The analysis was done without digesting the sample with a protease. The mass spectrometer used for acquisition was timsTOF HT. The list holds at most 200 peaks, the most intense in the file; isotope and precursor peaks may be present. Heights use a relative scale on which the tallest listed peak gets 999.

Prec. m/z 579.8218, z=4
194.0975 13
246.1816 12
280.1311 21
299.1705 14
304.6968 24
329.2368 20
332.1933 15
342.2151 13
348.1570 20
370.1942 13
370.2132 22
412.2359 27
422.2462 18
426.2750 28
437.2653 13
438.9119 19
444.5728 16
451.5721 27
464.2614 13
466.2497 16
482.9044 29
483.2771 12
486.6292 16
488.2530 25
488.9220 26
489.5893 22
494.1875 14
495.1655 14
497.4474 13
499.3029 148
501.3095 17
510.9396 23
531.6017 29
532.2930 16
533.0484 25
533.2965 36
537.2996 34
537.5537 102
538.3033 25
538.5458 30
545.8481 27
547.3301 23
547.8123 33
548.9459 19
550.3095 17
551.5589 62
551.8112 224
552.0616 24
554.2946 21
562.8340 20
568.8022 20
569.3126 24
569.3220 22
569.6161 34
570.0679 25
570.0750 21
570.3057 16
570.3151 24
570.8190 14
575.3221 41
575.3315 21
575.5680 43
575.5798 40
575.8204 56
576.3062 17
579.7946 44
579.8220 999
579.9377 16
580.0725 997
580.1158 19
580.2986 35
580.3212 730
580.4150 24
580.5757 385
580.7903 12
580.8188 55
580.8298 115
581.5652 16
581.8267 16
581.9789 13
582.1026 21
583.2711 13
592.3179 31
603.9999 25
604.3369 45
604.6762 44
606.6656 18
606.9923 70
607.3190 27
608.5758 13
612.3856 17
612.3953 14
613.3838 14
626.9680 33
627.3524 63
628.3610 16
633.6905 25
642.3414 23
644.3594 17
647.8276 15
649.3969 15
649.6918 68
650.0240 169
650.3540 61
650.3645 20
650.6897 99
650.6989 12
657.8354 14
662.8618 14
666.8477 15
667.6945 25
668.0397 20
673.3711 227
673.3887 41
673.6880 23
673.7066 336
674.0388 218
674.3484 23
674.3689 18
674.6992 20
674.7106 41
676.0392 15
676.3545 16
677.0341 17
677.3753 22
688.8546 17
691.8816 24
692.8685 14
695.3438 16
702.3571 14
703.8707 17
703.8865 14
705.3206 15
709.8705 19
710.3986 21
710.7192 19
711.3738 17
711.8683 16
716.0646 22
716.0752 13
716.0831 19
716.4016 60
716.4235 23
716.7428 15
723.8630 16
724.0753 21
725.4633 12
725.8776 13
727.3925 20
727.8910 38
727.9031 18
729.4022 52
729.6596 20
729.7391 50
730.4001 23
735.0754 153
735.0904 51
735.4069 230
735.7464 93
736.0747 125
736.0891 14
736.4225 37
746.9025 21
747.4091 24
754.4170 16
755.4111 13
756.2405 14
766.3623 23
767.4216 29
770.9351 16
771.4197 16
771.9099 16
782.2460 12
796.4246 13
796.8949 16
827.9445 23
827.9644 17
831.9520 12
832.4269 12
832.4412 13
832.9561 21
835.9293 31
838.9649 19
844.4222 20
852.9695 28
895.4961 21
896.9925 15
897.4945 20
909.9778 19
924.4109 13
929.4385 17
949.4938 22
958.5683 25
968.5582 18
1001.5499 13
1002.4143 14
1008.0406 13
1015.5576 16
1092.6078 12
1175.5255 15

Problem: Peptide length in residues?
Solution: Residues: 20.

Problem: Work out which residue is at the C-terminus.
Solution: R, that is, arginine.

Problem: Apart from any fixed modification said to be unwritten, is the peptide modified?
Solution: Yes, acetylation on the N-terminus.

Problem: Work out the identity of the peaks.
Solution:
- 299.17: b3
- 332.19: b6²⁺
- 342.22: a4
- 370.21: b4
- 499.30: y4
- 532.29: b10²⁺
- 551.56: y19⁴⁺
- 562.83: y9²⁺
- 575.32: prec-H2O⁴⁺
- 575.57: prec-NH3⁴⁺
- 575.82: prec-NH3⁴⁺ 13C
- 579.82: prec⁴⁺
- 580.07: prec⁴⁺ 13C
- 580.32: prec⁴⁺ 13C2
- 580.58: prec⁴⁺ 13C3
- 604.00: y15³⁺
- 604.34: y15³⁺ 13C
- 604.68: y15³⁺ 13C2
- 606.67: b16³⁺
- 612.39: y5
- 627.35: y10²⁺
- 649.69: y16³⁺
- 673.37: y17³⁺
- 673.71: y17³⁺ 13C
- 674.04: y17³⁺ 13C2
- 674.37: y17³⁺ 13C3
- 677.03: b18³⁺
- 691.88: y11²⁺
- 716.06: y18³⁺
- 723.86: b13-NH3²⁺
- 725.46: y6
- 727.39: y12²⁺
- 735.08: y19³⁺
- 735.41: y19³⁺ 13C
- 735.75: y19³⁺ 13C2
- 736.07: y19³⁺ 13C3
- 844.42: b15-NH3²⁺
- 896.99: y15-NH3²⁺
- 897.49: y15-NH3²⁺ 13C
- 949.49: b17-NH3²⁺
- 968.56: y8

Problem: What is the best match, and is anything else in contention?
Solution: [+42.0106]-AGKAHRLSAEERDQLLPNLR 99%